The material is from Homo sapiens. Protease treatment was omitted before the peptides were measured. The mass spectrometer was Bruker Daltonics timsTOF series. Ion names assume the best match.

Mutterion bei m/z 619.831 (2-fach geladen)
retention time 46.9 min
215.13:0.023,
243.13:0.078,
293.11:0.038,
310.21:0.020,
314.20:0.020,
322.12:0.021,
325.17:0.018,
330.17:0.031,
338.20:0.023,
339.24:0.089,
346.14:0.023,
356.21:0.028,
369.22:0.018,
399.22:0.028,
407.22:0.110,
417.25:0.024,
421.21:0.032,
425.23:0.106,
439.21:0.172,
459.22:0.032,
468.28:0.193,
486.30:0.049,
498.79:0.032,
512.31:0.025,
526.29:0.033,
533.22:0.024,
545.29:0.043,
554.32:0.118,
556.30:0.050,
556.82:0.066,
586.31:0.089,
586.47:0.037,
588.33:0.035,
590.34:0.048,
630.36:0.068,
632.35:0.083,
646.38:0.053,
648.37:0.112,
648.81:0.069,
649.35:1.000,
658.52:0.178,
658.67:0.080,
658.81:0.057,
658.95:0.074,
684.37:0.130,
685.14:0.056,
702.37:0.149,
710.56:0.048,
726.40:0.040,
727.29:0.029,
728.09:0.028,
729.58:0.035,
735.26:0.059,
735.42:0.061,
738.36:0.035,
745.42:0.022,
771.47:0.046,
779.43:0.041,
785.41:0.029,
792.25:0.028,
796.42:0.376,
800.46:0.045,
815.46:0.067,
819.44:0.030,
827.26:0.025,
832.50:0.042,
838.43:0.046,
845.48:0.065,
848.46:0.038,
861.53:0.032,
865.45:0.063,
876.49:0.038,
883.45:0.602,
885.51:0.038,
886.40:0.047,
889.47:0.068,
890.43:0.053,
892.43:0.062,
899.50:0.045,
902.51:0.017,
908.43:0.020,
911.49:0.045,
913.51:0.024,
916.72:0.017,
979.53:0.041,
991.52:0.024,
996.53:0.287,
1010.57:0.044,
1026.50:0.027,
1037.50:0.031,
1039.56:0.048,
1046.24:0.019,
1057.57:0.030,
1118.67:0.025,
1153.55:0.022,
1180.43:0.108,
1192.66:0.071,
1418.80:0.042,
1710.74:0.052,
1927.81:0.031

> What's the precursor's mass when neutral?
Multiplying (m/z − 1.00728) by 2 gives a neutral mass of 1237.647 Da.

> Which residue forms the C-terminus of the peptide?
Residue: tyrosine (Y).

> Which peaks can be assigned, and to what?
y3 +KEY	439.21
y5 +PL	649.35
y5^2+	325.17
y6 +F	796.42
y7 +S	883.45
y8 +I	996.53
y8^2+	498.79
b2 +EL	243.13
b3 +I	356.21
b5 +SF	590.34
b7 +PL	800.46
b9 +KE	1057.57
y2-H2O	293.11
y3-H2O	421.21
y5-NH3	632.35
y6-NH3	779.43
y7-H2O	865.45
y8-NH3	979.53
b3-H2O	338.20
b4-H2O	425.23
b8-NH3	911.49
b9-H2O	1039.56
a2	215.13
internal LIS	314.20
internal PLK	339.24
internal PLKE	468.28

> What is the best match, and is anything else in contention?
ELISFPLKEY
Posterior probability: 99%

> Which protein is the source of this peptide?
ATPase MORC2 (MORC2, Q9Y6X9), residues 941 to 950.